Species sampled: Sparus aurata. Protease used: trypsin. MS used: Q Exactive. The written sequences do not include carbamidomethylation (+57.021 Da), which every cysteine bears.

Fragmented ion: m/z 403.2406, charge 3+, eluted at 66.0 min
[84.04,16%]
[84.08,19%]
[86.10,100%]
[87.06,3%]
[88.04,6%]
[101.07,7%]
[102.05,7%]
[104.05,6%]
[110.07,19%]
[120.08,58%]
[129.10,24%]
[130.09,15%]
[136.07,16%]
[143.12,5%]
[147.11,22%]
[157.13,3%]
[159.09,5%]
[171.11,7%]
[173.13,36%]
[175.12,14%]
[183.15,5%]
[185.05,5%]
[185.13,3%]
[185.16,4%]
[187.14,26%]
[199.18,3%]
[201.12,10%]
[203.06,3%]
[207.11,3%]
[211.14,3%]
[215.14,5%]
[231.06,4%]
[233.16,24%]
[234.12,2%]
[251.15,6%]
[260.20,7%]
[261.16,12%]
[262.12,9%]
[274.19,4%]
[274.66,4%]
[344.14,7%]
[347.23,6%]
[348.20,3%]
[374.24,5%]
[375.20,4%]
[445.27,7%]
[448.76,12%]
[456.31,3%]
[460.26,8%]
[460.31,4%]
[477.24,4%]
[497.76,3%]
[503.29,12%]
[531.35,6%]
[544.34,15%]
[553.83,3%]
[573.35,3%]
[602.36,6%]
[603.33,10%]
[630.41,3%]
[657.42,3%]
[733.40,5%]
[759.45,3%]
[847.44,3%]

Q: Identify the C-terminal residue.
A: Lysine, symbol K.

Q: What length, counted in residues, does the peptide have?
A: 11 residues.

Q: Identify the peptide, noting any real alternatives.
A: TPLHEVALSIK
ID confidence: 99%

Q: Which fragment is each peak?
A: 84.04: Imm-E-H2O | 84.08: Imm-K-NH3 | 86.10: Imm-L/I | 102.05: Imm-E | 110.07: Imm-H | 129.10: y(1)-H2O | 130.09: y(1)-NH3 | 147.11: y(1) | 171.11: a(2) | 260.20: y(2) | 347.23: y(3) | 348.20: int. PLH | 448.76: y(8)++ | 460.31: y(4) | 477.24: int. PLHE | 531.35: y(5) | 553.83: y(10)++ | 630.41: y(6) | 759.45: y(7)